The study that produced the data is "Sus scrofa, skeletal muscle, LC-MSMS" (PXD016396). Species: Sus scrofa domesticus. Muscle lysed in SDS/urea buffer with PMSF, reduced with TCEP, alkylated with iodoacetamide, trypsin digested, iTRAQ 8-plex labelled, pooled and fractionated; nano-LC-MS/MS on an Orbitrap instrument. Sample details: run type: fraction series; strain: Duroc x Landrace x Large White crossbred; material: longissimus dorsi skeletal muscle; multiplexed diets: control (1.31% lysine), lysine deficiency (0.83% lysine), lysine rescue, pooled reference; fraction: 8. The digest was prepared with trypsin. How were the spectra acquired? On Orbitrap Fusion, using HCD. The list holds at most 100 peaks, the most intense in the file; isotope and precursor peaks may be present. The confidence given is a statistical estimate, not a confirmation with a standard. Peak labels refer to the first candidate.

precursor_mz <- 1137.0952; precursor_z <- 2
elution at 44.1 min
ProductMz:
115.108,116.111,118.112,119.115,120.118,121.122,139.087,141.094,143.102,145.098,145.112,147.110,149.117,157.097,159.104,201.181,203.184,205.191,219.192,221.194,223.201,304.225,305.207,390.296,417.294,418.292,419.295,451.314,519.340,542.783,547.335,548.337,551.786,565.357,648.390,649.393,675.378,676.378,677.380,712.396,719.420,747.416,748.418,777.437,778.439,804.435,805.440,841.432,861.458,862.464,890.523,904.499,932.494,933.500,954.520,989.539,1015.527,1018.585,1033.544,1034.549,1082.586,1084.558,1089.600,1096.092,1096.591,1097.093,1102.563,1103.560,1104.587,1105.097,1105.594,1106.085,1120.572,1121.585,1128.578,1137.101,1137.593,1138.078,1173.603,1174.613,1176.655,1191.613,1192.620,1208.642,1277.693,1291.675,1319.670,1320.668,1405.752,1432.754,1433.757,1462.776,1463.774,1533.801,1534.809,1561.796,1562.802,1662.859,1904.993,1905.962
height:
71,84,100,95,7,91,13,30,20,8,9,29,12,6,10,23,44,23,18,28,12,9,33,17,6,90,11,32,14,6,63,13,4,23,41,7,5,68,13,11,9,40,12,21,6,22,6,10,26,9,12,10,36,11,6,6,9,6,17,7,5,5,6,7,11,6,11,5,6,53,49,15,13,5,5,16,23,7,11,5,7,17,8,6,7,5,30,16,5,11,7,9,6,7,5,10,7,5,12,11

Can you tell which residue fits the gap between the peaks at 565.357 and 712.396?
The step is 147.039; methionine (M) with oxidation has residue mass 147.035 and matches it.

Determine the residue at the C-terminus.
K (lysine).

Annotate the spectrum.
451.314 = y1 +K(itraq8), 565.357 = y2 +N, 712.396 = y3 +M(ox), 841.432 = y4 +E, 954.520 = y5 +I, 1082.586 = y6 +Q, 418.292 = b1 +(itraq8)-L, 547.335 = b2 +E, 676.378 = b3 +E, 747.416 = b4 +A, 804.435 = b5 +G, 861.458 = b6 +G, 932.494 = b7 +A, 1033.544 = b8 +T, 1120.572 = b9 +S, 1191.613 = b10 +A, 1319.670 = b11 +Q, 1432.754 = b12 +I, 1561.796 = b13 +E, 777.437 = y4-CH4SO, 890.523 = y5-CH4SO, 1018.585 = y6-CH4SO, 1277.693 = y9-CH4SO, 1405.752 = y11-CH4SO, 1462.776 = y12-CH4SO, 1662.859 = y14-CH4SO, 1015.527 = b8-H2O, 1102.563 = b9-H2O, 1173.603 = b10-H2O, 390.296 = a1, 519.340 = a2, 648.390 = a3, 719.420 = a4, 904.499 = a7, 1291.675 = a11, 1533.801 = a13, 1105.097 = p-CH4SO(2+), 1128.578 = p-NH3(2+), 1137.101 = p(2+), 115.108 = tag reporter, 116.111 = tag reporter, 118.112 = tag reporter, 119.115 = tag reporter, 120.118 = tag reporter, 121.122 = tag reporter, 419.295 = b1 13C, 548.337 = b2 13C, 649.393 = a3 13C, 677.380 = b3 13C, 748.418 = b4 13C, 778.439 = y4-CH4SO 13C, 805.440 = b5 13C, 862.464 = b6 13C, 933.500 = b7 13C, 1034.549 = b8 13C, 1103.560 = b9-H2O 13C, 1105.594 = p-CH4SO(2+) 13C, 1121.585 = b9 13C, 1137.593 = p(2+) 13C, 1174.613 = b10-H2O 13C, 1192.620 = b10 13C, 1320.668 = b11 13C, 1433.757 = b12 13C, 1463.774 = y12-CH4SO 13C, 1534.809 = a13 13C, 1562.802 = b13 13C

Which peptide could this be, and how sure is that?
(itraq8)-LEEAGGATSAQIEM(ox)NK(itraq8)
Est. probability: 99%
Not ruled out: none in contention

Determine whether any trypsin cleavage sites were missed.
No missed cleavages.